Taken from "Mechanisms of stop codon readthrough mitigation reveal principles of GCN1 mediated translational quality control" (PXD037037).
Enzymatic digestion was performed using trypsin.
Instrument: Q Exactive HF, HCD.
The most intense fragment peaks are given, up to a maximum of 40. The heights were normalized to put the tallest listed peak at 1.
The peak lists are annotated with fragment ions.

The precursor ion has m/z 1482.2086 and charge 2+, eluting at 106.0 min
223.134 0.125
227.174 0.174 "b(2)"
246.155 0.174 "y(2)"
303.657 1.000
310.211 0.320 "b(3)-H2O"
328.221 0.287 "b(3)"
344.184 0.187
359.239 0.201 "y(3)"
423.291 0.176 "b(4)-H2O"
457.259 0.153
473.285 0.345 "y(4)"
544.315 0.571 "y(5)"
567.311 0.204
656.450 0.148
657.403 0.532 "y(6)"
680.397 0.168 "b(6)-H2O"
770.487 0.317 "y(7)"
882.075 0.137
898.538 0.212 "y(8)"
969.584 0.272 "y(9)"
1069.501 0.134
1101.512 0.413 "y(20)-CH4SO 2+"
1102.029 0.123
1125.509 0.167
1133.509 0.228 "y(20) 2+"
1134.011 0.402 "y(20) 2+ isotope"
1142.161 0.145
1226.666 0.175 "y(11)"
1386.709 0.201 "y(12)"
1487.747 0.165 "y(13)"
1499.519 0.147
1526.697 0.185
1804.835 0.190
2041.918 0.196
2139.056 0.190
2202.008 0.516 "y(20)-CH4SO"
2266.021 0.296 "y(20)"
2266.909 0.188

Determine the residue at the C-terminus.
R = arginine.

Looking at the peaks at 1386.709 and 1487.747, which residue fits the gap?
The gap equals 101.038 and corresponds to threonine (T), which has a residue mass of 101.048.

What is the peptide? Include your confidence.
{"LLTLEQPQGDSM(+15.99)M(+15.99)TC(+57.02)EQAQLLANLAR": "99%"}

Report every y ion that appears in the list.
y2, y3, y4, y5, y6, y7, y8, y9, y11, y12, y13 and y20.

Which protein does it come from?
Catechol O-methyltransferase domain-containing protein 1 (COMTD1, Q86VU5, Homo sapiens), residues 74 to 99.